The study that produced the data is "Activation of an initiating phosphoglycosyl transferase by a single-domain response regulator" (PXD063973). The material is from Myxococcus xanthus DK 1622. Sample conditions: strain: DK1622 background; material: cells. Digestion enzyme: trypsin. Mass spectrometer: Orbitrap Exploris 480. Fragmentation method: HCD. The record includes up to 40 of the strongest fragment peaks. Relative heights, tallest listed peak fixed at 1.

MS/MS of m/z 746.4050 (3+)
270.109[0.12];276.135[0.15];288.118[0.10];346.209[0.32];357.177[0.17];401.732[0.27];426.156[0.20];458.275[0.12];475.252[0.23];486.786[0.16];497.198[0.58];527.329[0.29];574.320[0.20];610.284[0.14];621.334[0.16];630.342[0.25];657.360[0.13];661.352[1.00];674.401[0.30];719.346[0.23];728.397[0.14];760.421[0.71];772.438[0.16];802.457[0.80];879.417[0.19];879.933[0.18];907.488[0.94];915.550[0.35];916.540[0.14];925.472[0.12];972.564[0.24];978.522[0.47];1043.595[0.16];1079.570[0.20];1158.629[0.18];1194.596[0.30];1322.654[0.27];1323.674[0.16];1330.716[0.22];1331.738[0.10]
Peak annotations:
346.209	y4
475.252	y5
574.320	y6
661.352	y7
760.421	y8
907.488	y9
978.522	y10
1079.570	y11
1194.596	y12
1322.654	y14
527.329	b5
674.401	b6
802.457	b7
401.732	b7++
915.550	b8
458.275	b8++
972.564	b9
486.786	b9++
1043.595	b10
1158.629	b11
630.342	b12++
1330.716	b13
621.334	b12-H2O++
270.109	int(ADT-H2O)
276.135	int(FQ)
288.118	int(ADT)
357.177	int(LGAD)
Sequence: VRGTIFQLGADTAFVSVEGAAK, secure, 99%
PTMs: none
Molecular formula: C100H161N27O31
Theoretical neutral mass: 2236.1852 Da
Cleavages seen: 14 of 21
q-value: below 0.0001
Organism: Myxococcus xanthus